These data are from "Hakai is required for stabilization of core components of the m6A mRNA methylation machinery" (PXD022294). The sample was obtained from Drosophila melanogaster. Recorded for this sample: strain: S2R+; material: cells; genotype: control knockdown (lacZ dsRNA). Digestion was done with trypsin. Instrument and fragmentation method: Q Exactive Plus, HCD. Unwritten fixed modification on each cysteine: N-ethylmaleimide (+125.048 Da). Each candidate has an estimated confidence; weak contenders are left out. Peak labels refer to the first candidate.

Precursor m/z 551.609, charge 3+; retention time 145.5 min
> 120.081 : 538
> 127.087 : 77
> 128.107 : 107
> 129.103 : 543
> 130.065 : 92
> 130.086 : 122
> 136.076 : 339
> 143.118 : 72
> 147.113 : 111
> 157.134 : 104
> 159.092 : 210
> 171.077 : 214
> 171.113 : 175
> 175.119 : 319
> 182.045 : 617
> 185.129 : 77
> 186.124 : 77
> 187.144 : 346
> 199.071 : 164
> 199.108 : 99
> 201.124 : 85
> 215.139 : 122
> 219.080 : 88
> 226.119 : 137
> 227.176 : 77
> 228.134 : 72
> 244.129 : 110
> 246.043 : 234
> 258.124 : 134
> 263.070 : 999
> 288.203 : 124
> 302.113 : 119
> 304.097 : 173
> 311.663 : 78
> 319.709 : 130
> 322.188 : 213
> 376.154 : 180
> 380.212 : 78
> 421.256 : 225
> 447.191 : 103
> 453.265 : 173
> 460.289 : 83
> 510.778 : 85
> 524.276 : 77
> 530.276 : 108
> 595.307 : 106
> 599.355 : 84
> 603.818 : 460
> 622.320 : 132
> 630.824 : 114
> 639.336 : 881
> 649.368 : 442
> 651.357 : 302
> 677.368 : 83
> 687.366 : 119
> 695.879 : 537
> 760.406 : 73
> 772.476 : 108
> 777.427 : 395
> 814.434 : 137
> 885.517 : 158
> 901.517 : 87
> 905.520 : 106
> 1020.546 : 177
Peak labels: 175.119: y1; 322.188: y2; 421.256: y3; 649.368: y5; 777.427: y6; 905.520: y7; 453.265: y7^2; 1020.546: y8; 510.778: y8^2; 603.818: y9^2; 639.336: y10^2; 695.879: y11^2; 263.070: b2; 376.154: b3; 447.191: b4; 760.406: y6-NH3; 380.212: y6-H2O^2; 595.307: y9-NH3^2; 630.824: y10-NH3^2; 687.366: y11-NH3^2; 199.071: b2-CH4SO; 530.276: parent-CH4SO^3; 157.134: internal IA-CO; 185.129: internal IA; 228.134: internal QV; 244.129: internal DK; 258.124: internal AW; 302.113: internal WD; 120.081: immonium F; 159.092: immonium W
Candidates:
1. DM[+15.9949]IAWDKQVEVFR (99%)
Modified residues: oxidation on M2
Calculated monoisotopic mass: 1651.8028 Da
Neutral mass: 1651.805 Da
Residues whose order the peaks leave open: D1-M2, V9-E10